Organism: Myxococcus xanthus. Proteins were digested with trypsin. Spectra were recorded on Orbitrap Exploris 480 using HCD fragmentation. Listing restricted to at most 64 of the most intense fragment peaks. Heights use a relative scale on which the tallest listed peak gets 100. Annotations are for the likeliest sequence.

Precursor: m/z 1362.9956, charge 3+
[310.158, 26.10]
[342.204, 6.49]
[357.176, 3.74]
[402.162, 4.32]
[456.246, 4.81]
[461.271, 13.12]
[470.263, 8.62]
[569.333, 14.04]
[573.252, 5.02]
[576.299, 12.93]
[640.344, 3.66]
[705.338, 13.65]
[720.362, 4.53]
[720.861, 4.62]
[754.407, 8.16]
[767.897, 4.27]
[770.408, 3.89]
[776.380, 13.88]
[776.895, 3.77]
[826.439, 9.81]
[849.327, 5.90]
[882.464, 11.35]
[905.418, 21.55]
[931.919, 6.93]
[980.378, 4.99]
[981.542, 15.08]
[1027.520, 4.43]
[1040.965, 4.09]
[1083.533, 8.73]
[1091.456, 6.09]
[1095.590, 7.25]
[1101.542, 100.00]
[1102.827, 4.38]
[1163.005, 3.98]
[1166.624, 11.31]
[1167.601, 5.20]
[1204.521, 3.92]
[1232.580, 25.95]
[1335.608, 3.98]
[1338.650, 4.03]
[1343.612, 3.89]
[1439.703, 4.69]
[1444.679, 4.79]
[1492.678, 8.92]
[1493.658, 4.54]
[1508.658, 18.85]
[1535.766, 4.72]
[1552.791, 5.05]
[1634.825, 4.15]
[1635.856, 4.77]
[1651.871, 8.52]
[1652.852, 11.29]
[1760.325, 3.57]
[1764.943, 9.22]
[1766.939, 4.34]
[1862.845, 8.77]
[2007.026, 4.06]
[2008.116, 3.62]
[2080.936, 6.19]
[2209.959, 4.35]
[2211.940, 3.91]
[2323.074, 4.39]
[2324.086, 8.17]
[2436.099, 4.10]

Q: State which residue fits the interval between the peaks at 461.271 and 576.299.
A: Delta = 115.028; match: aspartate (D) (residue mass 115.027).

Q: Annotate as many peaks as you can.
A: 1101.542 is y_11; 1232.580 is y_12; 905.418 is y_9; 1508.658 is y_14; 981.542 is b_9; 569.333 is b_5; 776.380 is y_8; 705.338 is y_7; 461.271 is y_5; 576.299 is y_6; 882.464 is b_8; 1166.624 is b_11; 1764.943 is b_17; 1862.845 is y_15; 1083.533 is y_11-18; 470.263 is b_4; 1651.871 is b_16; 2324.086 is y_19 M+1; 754.407 is b_7; 1095.590 is b_10; 931.919 is y_15(2+); 342.204 is b_3; 2080.936 is y_17; 1552.791 is b_15; 573.252 is int. SMK[Biotin]; 456.246 is int. EVQV; 1535.766 is b_15-17; 1439.703 is b_14; 2323.074 is y_19; 2209.959 is y_18; 1634.825 is b_16-17; 2436.099 is y_20; 1040.965 is y_17(2+); 1338.650 is b_13; 1343.612 is y_13-18; 357.176 is int. EVQ

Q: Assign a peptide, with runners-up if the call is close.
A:
1. IEVQVGQQVNAGDTLVILESMK[Biotin]M[Oxidation]EMPVEAEDGGTVK | strong

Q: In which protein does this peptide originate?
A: Acetyl-CoA carboxylase biotin carboxyl carrier protein subunit (BHS09_27985, Q1A7N3), residues 15 to 50.

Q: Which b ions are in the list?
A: b3, b4, b5, b7, b8, b9, b10, b11, b13, b14, b15, b16 and b17.